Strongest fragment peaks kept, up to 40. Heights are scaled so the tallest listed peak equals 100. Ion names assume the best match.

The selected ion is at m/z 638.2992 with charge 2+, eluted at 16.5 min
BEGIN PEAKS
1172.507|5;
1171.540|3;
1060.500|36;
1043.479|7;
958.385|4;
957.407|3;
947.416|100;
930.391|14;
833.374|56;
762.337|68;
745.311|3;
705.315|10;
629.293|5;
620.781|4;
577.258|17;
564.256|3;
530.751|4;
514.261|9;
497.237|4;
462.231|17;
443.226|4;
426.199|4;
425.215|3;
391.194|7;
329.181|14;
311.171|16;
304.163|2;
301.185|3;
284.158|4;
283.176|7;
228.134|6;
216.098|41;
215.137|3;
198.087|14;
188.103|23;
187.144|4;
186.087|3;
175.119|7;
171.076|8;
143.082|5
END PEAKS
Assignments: 175.119 = y1 +R, 304.163 = y2 +E, 391.194 = y3 +S, 462.231 = y4 +A, 577.258 = y5 +D, 705.315 = y6 +Q, 762.337 = y7 +G, 833.374 = y8 +A, 947.416 = y9 +N, 1060.500 = y10 +L, 530.751 = y10 2+, 216.098 = b2 +NT, 329.181 = b3 +L, 443.226 = b4 +N, 514.261 = b5 +A, 745.311 = y7-NH3, 930.391 = y9-NH3, 1043.479 = y10-NH3, 198.087 = b2-H2O, 311.171 = b3-H2O, 425.215 = b4-H2O, 426.199 = b4-NH3, 497.237 = b5-NH3, 188.103 = a2, 301.185 = a3, 629.293 = p-H2O 2+, 186.087 = int NA, 187.144 = int TL-CO, 215.137 = int TL, 228.134 = int LN
Assignment: NTLNAGQDASER, firm
Mods: none
Molecular formula: C49H82N18O22
Precursor mass error: -1.0 ppm
Matched intensity: 92%
Bond coverage: 10 of 11
Measured neutral mass: 1274.584 Da
Order not shown by the fragments: N1-T2

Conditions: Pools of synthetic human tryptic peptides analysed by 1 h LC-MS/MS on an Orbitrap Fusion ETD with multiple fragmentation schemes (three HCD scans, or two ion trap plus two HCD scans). Recorded for this sample: run type: standard. Precursors were fragmented using HCD. These are synthetic peptides, not a digest.